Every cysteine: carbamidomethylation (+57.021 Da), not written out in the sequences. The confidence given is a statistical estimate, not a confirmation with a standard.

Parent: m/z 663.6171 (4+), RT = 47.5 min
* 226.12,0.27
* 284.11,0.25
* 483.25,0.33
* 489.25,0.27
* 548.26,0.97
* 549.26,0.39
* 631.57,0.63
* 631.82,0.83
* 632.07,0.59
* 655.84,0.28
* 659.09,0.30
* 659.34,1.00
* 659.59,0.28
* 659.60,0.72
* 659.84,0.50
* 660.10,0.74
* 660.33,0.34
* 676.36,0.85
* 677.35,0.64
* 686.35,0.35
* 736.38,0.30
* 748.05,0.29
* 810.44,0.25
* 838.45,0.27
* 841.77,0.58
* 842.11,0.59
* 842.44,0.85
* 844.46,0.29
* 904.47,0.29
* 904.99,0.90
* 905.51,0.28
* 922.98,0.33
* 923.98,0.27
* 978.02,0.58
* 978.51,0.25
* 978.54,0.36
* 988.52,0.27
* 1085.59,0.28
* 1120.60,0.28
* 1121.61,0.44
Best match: KPWALTFSFGRALQASTLKTWGGK
Probability correct: 0.90
Other possibilities: none
Mods: none | Chemical formula: C125H191N33O31 | Calculated mass: 2650.4384 Da | Mass error: +0.3 ppm | Share of listed intensity explained: 39%
Fragment ions:
226.12  b2
483.25  b4
489.25  y9^2
548.26  y5
549.26  y5 M+1
659.09  prec-H2O^4
676.36  y6
686.35  y19^3
838.45  b15^2
842.11  y23^3
844.46  b7
904.99  y17^2
978.02  y18^2
988.52  b18^2
1085.59  y20^2
1120.60  y21^2

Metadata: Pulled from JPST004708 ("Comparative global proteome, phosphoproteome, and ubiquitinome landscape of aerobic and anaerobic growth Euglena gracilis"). The sample is from Euglena gracilis. Sample details: strain: NIES-48; material: cells; treatment: aerobic; medium: nitrogen-free modified Cramer-Myers medium pH 3.5; extract: K-epsilon-GG ubiquitin remnant peptide enrichment; method: timsTOF HT, 60 min gradient, DDA. The proteins underwent trypsin digestion. Fragment masses are of low resolution, good to about 0.5 m/z.